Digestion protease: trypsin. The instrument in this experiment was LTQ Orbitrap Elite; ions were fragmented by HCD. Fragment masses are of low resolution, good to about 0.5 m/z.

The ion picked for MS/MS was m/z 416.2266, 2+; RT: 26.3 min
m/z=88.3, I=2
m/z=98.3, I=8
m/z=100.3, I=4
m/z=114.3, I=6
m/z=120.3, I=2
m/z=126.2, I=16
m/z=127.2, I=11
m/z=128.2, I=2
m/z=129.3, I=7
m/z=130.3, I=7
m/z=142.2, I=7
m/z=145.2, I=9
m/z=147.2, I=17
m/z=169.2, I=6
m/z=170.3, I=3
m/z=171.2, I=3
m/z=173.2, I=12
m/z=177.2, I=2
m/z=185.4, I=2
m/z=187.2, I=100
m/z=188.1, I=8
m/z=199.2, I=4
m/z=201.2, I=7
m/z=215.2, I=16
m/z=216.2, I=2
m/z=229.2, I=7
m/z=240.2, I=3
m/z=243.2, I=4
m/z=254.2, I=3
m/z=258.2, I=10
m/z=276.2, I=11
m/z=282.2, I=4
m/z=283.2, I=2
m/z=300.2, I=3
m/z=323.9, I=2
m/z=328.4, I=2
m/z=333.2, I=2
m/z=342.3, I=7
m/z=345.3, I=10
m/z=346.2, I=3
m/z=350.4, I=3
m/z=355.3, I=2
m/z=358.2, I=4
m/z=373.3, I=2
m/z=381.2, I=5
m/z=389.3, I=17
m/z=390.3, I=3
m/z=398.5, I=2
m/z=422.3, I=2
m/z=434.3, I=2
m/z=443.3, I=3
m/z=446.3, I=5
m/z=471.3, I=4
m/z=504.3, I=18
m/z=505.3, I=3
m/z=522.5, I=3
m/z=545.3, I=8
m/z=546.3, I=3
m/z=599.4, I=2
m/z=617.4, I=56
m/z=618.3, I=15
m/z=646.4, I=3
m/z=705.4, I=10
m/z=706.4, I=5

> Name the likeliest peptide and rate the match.
  DVLDLEK [confident]

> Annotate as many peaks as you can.
129.3: y1-H2O
147.2: y1
187.2: a2
215.2: b2
258.2: y2-H2O
276.2: y2
300.2: a3
328.4: b3
389.3: y3
390.3: y3 13C
443.3: b4
504.3: y4
505.3: y4 13C
599.4: y5-H2O
617.4: y5
618.3: y5 13C

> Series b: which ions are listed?
b2, b3 and b4.